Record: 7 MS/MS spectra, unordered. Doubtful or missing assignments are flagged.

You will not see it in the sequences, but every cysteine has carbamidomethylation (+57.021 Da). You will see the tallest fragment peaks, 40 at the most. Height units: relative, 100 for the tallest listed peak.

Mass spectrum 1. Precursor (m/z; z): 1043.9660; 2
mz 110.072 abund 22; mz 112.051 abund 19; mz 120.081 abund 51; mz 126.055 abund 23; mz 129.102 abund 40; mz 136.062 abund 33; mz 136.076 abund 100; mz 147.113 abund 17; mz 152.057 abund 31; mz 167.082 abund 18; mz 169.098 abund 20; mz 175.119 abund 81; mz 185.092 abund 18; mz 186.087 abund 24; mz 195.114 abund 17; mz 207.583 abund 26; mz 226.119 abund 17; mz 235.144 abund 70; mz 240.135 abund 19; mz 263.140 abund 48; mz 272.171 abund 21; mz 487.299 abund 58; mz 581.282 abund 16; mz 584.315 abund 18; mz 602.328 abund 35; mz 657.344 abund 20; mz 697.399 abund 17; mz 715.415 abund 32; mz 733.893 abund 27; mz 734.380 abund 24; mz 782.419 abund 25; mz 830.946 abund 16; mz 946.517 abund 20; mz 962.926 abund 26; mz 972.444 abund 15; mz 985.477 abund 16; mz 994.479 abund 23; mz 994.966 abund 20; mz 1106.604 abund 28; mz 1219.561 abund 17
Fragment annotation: {"imm Y": 136.076, "y1-18": 129.102, "precursor-98^2": 994.479, "imm H": 110.072, "y1": 147.113, "y13": 1219.561}
Putative peptide: T(ph)SSNGQLVGSGIGDYATHGGK picked at isotope +1
Assignment confidence: doubtful, 30%

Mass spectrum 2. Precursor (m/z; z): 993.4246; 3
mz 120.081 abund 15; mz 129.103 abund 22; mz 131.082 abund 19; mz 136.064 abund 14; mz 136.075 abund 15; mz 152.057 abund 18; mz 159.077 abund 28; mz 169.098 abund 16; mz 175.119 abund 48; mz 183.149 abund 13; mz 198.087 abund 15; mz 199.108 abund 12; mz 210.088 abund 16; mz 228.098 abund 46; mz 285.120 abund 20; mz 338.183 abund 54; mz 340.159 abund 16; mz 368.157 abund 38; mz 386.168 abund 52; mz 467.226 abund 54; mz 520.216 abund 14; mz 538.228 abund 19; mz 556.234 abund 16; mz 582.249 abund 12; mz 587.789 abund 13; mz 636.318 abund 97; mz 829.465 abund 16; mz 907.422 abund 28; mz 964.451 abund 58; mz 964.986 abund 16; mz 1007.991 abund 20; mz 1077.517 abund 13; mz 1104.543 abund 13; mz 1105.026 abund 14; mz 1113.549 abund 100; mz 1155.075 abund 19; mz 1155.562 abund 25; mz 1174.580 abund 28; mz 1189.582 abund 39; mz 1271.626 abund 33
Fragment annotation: {"y21^2": 1113.549, "y11^2": 636.318, "y8": 964.451, "y2": 338.183, "y3": 467.226, "b5-98": 386.168, "y1": 175.119, "b3-98": 228.098, "y11": 1271.626, "b2": 159.077, "y7": 907.422, "y10": 1174.580, "b4-98": 285.120, "y19^2": 1007.991, "y22-98^2": 1155.075, "a2": 131.082, "internal PA": 169.098, "imm Y": 136.075, "y21-17^2": 1105.026, "y9": 1077.517, "y10^2": 587.789, "y21-18^2": 1104.543, "y4": 582.249, "internal TP": 199.108}
Putative peptide: SAS(ph)GTST(ph)PNSGSSRPATPPLGPVEDEYR picked at isotope +1
Assignment confidence: tentative, 55%
Other candidates: SASGTS(ph)T(ph)PNSGSSRPATPPLGPVEDEYR picked at isotope +1 [doubtful, 15%]; SASGT(ph)ST(ph)PNSGSSRPATPPLGPVEDEYR picked at isotope +1 [doubtful, 10%]

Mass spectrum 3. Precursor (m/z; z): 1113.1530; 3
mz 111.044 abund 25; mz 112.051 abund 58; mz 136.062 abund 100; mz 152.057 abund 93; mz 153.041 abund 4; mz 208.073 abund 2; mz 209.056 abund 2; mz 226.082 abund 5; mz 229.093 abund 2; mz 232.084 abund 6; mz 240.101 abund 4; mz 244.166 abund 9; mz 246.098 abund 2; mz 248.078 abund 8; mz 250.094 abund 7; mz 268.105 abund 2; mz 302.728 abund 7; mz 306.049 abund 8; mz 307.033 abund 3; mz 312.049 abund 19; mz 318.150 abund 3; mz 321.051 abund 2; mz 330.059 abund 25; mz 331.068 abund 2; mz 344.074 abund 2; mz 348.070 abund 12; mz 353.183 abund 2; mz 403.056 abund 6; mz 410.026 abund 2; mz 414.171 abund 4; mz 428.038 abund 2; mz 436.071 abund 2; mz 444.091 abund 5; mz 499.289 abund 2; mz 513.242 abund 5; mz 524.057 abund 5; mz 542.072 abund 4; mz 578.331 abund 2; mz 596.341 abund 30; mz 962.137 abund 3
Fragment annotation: {"y6": 596.341, "y2": 244.166, "b5": 513.242, "b4": 414.171, "y6-18": 578.331, "y5": 499.289}
Putative peptide: ANNNVNNNAGNNSATQSQQQQSTSST(ph)PPSAPK picked at isotope +1
Assignment confidence: doubtful, 35%
Other candidates: ANNNVNNNAGNNSATQSQQQQSTSS(ph)TPPSAPK picked at isotope +1 [doubtful, 10%]; ANNNVNNNAGNNSATQSQQQQSTS(ph)STPPSAPK picked at isotope +1 [doubtful, 5%]

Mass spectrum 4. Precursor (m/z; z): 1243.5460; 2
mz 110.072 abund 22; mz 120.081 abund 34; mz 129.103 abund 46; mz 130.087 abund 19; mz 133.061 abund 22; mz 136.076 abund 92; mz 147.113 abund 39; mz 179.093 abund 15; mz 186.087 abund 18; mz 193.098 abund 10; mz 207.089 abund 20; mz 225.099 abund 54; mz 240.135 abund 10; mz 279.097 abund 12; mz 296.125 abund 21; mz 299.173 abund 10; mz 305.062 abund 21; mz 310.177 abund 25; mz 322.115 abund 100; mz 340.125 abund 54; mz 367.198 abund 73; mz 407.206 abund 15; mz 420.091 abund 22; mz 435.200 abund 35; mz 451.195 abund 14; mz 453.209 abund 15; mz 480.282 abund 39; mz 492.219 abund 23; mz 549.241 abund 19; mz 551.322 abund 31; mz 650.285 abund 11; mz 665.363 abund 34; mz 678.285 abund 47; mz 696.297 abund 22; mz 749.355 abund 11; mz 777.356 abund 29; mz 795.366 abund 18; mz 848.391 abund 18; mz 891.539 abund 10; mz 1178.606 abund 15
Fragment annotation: {"b3-18": 322.115, "imm Y": 136.076, "y3": 367.198, "b3": 340.125, "b2": 225.099, "b7-18": 678.285, "y1-18": 129.103, "y1": 147.113, "y4": 480.282, "b4-18": 435.200, "y6": 665.363, "y5": 551.322, "b8-18": 777.356, "y2": 310.177, "b5-18": 492.219, "b7": 696.297, "imm H": 110.072, "b2-18": 207.089, "y1-17": 130.087, "b6-18": 549.241, "b9-18": 848.391, "internal NA": 186.087, "b8": 795.366, "y11": 1178.606, "b4": 453.209, "y8": 891.539, "internal LNA": 299.173}
Putative peptide: SHDLGGEVAS(ph)ASDGDDLLNALGYK picked at isotope +2
Assignment confidence: tentative, 60%
Other candidates: SHDLGGEVASAS(ph)DGDDLLNALGYK picked at isotope +2 [tentative, 40%]
Organism: Neurospora crassa

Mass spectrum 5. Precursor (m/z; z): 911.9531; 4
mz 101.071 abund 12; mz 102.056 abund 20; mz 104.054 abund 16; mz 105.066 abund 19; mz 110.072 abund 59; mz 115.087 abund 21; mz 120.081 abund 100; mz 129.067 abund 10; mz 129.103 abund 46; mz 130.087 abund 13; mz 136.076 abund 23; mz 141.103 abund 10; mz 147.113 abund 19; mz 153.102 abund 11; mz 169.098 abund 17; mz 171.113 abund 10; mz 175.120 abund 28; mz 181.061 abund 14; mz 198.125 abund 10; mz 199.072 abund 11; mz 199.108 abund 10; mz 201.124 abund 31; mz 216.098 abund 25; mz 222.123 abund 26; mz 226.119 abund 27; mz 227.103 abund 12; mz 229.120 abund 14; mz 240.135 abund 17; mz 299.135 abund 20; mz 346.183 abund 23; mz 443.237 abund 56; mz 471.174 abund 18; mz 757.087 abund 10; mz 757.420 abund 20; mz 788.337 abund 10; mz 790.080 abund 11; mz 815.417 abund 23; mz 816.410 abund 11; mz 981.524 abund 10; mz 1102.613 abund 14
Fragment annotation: {"imm F": 120.081, "imm H": 110.072, "y1-18": 129.103, "b2": 216.098, "y7": 815.417, "imm Y": 136.076, "imm E": 102.056, "b3-18": 299.135, "y1": 147.113, "internal PEED": 471.174, "y19^2": 1102.613, "y1-17": 130.087, "imm Q": 101.071, "b2-17": 199.072}
Putative peptide: SQTFQEY(ph)HIPQPPLFTLHTIQQLPEEDVVK picked at isotope +2
Assignment confidence: doubtful, 35%
Other candidates: SQT(ph)FQEYHIPQPPLFTLHTIQQLPEEDVVK picked at isotope +2 [doubtful, 15%]

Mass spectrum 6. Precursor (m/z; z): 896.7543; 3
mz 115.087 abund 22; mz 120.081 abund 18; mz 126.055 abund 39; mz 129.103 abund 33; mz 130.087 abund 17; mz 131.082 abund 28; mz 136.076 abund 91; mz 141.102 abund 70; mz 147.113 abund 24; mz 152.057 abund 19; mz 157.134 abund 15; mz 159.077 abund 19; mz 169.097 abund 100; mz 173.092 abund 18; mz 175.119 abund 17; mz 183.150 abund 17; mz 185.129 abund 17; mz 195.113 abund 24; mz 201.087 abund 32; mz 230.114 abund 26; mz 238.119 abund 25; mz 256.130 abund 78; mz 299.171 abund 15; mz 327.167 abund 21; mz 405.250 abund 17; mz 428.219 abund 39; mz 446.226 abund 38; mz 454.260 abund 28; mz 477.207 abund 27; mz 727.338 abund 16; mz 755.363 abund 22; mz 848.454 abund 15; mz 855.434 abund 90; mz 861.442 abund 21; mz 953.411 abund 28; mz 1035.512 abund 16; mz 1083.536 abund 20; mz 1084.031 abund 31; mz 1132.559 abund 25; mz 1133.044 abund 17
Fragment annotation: {"internal AP": 169.097, "imm Y": 136.076, "y8-98": 855.434, "b3": 256.130, "internal AP-28": 141.102, "y4-18": 428.219, "y4": 446.226, "y1-18": 129.103, "y22-98^2 iso1": 1084.031, "a2": 131.082, "y8": 953.411, "y8^2": 477.207, "b3-18": 238.119, "internal PP": 195.113, "y1": 147.113, "b4": 327.167, "y22-98^2": 1083.536, "b2": 159.077, "y1-17": 130.087, "internal PPPL": 405.250, "a4": 299.171}
Putative peptide: SAPAPPPLGLNGDGNGGYVPSRS(ph)PSDK picked at isotope +1
Assignment confidence: tentative, 50%
Other candidates: SAPAPPPLGLNGDGNGGYVPS(ph)RSPSDK picked at isotope +1 [doubtful, 20%]; SAPAPPPLGLN(deam)GDGNGGYVPS(ph)RSPSDK [doubtful, 10%]; SAPAPPPLGLNGDGN(deam)GGYVPS(ph)RSPSDK [doubtful, 10%]
Organism: Neurospora crassa

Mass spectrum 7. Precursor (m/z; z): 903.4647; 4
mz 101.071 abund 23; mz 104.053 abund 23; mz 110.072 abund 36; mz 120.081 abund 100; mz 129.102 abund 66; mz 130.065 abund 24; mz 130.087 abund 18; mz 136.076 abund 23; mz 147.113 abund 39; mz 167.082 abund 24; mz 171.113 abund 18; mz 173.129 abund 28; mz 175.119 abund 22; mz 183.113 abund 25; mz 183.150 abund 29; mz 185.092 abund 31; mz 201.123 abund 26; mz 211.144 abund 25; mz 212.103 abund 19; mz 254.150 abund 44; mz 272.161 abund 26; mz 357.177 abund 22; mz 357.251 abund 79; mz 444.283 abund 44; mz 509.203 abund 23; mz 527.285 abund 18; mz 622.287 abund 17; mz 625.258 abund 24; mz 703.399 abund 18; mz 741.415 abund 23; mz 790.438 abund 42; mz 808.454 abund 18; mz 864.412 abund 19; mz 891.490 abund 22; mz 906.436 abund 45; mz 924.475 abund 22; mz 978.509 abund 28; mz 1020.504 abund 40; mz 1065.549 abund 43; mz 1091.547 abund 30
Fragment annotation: {"y3": 357.251, "y1-18": 129.102, "b8": 906.436, "y4": 444.283, "y11": 1065.549, "y8": 790.438, "y1": 147.113, "y10": 978.509, "b5": 625.258, "imm Q": 101.071, "imm M": 104.053, "y9": 891.490, "internal LQD": 357.177, "y1-17": 130.087, "y7": 703.399, "b5-98": 527.285, "b8-98": 808.454}
Putative peptide: KSS(ph)LEPLAPSMVQQLQDLQGLSLSSTSSATSPLK picked at isotope +2
Assignment confidence: tentative, 55%
Other candidates: KS(ph)SLEPLAPSMVQQLQDLQGLSLSSTSSATSPLK picked at isotope +2 [doubtful, 30%]
Organism: Neurospora crassa

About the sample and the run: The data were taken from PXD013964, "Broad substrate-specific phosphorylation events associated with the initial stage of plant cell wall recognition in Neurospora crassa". The origin of the sample is Neurospora crassa. The proteins underwent trypsin digestion. What were the spectra measured on? Q Exactive.